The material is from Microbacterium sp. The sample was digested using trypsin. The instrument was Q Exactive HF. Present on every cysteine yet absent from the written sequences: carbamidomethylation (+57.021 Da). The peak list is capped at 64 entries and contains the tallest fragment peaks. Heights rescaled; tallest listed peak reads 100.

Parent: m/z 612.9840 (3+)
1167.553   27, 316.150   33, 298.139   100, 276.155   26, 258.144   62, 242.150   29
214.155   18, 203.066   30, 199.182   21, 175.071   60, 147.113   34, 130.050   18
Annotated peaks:
147.113	y1+
276.155	y2+
1167.553	y10+
203.066	b2+
316.150	b3+
258.144	y2-H2O+
298.139	b3-H2O+
175.071	a2+
214.155	internal-LQ-CO
242.150	internal-LQ
Proposed peptide: DSLLQLAEDRGYTVEK (confidence 90%)
Mods: none; Formula: C79H129N21O29; Calculated mass: 1835.9265 Da; Intensity explained: 91%; Bonds covered: 5 of 15; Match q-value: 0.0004; Residues whose order the peaks leave open: D1-S2, L4-L6, A7-V14